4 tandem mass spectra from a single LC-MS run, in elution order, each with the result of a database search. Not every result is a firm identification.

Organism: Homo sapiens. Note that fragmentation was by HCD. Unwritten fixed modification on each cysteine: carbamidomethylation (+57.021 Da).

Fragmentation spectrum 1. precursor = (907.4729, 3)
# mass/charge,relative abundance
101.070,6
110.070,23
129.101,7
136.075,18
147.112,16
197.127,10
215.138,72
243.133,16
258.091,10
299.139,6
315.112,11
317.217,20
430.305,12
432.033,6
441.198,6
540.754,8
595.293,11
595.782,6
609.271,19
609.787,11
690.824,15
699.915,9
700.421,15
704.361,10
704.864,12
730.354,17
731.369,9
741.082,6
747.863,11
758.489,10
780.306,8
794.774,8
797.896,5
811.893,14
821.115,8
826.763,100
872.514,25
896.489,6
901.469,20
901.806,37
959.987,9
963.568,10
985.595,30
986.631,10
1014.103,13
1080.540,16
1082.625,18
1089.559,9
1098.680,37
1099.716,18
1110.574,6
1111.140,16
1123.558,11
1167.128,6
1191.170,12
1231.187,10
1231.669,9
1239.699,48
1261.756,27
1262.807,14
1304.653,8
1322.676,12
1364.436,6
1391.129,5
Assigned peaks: y1 +K 147.112, y3 +GL 317.217, y4 +L 430.305, y8 758.489, y9 +N 872.514, y10 +L 985.595, y11 +I 1098.680, y12 +Y 1261.756, y13^2 +H 699.915, y23^3 826.763, b2 +EL 243.133, b13^2 730.354, y1-H2O 129.101, a2 215.138, precursor-H2O^3 901.469, precursor-NH3^3 901.806, int(PCG) 315.112, Imm-Q 101.070, Imm-H 110.070, Imm-Y 136.075, y13^2 iso1 700.421
Ranking:
- ELPCGHTQTVQAHYILNGGTLLGLK [90%]
Mass error: -5.4 ppm

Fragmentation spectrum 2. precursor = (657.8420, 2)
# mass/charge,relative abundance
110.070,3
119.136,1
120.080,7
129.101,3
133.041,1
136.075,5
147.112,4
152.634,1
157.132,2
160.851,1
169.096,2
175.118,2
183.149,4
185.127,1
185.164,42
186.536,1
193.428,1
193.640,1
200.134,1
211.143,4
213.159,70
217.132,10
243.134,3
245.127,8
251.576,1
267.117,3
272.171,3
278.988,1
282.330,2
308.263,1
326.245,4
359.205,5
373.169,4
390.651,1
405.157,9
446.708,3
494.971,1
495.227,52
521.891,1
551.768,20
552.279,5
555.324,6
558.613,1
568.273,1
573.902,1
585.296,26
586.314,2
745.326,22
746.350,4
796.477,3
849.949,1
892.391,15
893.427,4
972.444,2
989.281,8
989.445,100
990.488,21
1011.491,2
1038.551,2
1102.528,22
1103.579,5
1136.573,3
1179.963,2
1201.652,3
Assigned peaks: y1 +R 175.118, y2 +P 272.171, y3 +S 359.205, y5 +PE 585.296, y6 +C 745.326, y6^2 373.169, y7 +F 892.391, y8 +P 989.445, y8^2 495.227, y9 +L 1102.528, y9^2 551.768, b2 +VL 213.159, b3 +L 326.245, y5-NH3 568.273, a2 185.164, int(LP-CO) 183.149, int(LP) 211.143, int(PF-CO) 217.132, int(PF) 245.127, int(PFC) 405.157, Imm-F 120.080, Imm-C(cam) 133.041
Ranking:
- VLLPFCPESPR [99%]
Mass error: -8.2 ppm

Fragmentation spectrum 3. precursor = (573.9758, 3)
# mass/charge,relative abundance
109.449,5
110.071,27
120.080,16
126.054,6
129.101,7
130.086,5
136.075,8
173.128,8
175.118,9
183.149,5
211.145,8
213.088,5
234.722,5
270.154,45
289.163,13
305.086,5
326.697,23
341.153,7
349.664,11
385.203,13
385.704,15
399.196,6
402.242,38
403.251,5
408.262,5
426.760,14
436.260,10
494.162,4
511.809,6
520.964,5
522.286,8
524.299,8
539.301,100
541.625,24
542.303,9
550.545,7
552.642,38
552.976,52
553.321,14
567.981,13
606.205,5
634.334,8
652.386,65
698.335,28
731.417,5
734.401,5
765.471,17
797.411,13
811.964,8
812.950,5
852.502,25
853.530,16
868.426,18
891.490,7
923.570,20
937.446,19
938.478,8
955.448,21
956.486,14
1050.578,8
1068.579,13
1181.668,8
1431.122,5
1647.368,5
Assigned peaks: y1 +R 175.118, y2 +N 289.163, y3 +L 402.242, y4 +H 539.301, y4^2 270.154, y5 +L 652.386, y5^2 326.697, y6 +I 765.471, y7 +S 852.502, y7^2 426.760, y9^2 +VA 511.809, y14^3 541.625, b4 436.260, b8 868.426, b9 +S 955.448, y4-NH3 522.286, y11-NH3^2 634.334, b9-H2O 937.446, a4 408.262, precursor-CH4SO^3 552.642, precursor-H2O^3 567.981, int(PL-CO) 183.149, int(PL) 211.145, Imm-H 110.071, precursor-CH4SO^3 iso1 552.976
Ranking:
- PPLQM[Oxidation]DVASILHLNR [99%]
Mass error: -4.8 ppm

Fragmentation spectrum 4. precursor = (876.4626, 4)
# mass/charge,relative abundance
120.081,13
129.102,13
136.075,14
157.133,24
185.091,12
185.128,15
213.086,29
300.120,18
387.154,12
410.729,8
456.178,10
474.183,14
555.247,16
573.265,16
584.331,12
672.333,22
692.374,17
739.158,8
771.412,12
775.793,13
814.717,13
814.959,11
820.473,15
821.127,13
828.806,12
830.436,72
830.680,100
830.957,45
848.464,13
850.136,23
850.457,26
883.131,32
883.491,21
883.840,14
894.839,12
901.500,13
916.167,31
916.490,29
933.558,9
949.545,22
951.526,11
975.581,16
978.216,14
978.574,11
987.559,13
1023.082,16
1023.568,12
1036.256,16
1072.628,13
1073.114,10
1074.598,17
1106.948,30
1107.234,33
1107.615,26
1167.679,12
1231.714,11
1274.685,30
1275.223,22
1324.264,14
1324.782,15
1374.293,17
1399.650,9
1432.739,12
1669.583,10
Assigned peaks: y7^2 410.729, y10^2 +YAL 584.331, y23^2 1274.685, y24^3 +V 883.131, y25^3 +V 916.167, y31^4 830.436, b2 +LA 185.128, y9-NH3 987.559, a2 157.133, Imm-Y 136.075, y31^4 iso1 830.680
Ranking:
- LAPDSSSVVVSGLM[Oxidation]VATKYEVSVYALKDTLTSR [60%]